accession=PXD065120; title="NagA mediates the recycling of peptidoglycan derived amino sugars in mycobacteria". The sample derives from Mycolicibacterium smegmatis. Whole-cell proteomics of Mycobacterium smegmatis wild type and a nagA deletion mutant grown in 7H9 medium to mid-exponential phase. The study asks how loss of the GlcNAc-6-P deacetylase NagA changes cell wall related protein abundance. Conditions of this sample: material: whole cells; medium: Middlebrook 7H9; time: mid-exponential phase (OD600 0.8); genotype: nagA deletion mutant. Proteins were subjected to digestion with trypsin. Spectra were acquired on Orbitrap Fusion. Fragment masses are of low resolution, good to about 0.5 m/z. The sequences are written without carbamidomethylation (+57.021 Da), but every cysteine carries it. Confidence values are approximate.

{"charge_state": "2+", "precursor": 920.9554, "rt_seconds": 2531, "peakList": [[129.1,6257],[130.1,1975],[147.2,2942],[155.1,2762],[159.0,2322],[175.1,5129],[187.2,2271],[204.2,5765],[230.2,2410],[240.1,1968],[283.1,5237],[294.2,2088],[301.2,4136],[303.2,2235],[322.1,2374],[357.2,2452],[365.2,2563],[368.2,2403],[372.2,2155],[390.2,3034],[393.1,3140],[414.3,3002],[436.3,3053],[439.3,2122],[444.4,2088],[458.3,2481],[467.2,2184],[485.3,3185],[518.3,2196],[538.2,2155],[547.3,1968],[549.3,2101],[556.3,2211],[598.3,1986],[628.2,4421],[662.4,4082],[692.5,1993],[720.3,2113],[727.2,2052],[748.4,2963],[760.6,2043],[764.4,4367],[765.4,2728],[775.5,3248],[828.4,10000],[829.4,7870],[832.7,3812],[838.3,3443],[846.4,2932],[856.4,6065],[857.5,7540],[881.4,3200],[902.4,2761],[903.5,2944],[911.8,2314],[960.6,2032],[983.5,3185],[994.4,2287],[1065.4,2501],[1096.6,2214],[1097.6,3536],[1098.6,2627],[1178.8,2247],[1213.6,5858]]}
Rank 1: ATQIDVDDSTAHEALVR 90%
PTMs: none; Elemental formula: C76H125N23O30; Calculated monoisotopic mass: 1839.8963 Da; Mass error: -0.0 ppm; Intensity explained: 21%; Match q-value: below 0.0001; Residues the ladder does not order: A1-Q3, D5-V6, S9-E13, A14-V16
Peak assignments:
155.1: b2-H2O
175.1: y1
283.1: b3-H2O
301.2: b3
414.3: b4
458.3: y4
628.2: b6
692.5: b13++
911.8: precursor-H2O++
983.5: y9
1098.6: y10
1213.6: y11